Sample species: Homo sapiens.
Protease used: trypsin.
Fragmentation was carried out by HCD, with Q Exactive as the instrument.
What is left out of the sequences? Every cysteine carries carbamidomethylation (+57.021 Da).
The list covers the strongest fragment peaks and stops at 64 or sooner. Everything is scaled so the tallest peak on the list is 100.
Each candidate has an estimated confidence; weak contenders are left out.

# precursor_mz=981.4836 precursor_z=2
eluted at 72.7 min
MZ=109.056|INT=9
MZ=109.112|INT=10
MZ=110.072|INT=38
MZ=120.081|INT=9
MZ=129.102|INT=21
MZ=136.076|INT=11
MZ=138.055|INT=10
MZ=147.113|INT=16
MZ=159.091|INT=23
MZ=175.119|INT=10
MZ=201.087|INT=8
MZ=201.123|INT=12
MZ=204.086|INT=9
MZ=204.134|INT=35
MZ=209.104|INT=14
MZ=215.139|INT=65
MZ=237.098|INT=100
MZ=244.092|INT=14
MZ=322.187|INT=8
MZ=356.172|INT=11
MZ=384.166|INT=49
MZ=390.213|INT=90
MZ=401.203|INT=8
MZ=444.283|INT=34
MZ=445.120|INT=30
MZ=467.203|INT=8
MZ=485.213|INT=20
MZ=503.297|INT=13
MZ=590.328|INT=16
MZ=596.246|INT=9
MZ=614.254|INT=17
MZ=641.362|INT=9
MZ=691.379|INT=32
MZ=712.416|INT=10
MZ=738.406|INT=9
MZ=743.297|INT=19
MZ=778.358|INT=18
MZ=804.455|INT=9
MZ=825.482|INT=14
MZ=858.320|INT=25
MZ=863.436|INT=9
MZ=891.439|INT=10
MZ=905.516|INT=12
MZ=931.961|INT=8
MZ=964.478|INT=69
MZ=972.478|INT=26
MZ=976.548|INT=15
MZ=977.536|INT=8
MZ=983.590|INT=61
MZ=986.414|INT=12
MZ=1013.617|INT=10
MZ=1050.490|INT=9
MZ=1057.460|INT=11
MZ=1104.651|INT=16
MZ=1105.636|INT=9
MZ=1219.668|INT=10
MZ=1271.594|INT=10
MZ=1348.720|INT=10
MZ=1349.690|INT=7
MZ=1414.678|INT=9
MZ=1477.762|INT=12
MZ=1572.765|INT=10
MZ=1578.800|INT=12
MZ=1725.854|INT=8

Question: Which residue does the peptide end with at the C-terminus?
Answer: The residue is lysine (K).

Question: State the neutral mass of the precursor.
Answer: 1960.953 Da, calculated as (m/z − 1.00728) × 2.

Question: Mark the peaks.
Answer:
- 147.113: y1 +K
- 204.134: y2 +G
- 390.213: y3 +W
- 503.297: y4 +L
- 590.328: y5 +S
- 691.379: y6 +T
- 804.455: y7 +I
- 905.516: y8 +T
- 976.548: y9 +A
- 1104.651: y10 +K
- 1219.668: y11 +D
- 1348.720: y12 +E
- 1477.762: y13 +E
- 1578.800: y14 +T
- 1725.854: y15 +F
- 863.436: y15++
- 931.961: y16++ +H
- 237.098: b2 +[Acetyl]-GH
- 384.166: b3 +F
- 485.213: b4 +T
- 614.254: b5 +E
- 743.297: b6 +E
- 858.320: b7 +D
- 986.414: b8 +K
- 1057.460: b9 +A
- 1271.594: b11 +TI
- 1572.765: b14 +TSL
- 129.102: y1-H2O
- 467.203: b4-H2O
- 596.246: b5-H2O
- 778.358: b14-NH3++
- 209.104: a2
- 356.172: a3
- 972.478: precursor-H2O++
- 201.123: int. SL
- 215.139: int. TI
- 110.072: imm. H
- 120.081: imm. F
- 159.091: imm. W

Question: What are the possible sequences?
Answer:
1. [Acetyl]-GHFTEEDKATITSLWGK [99%]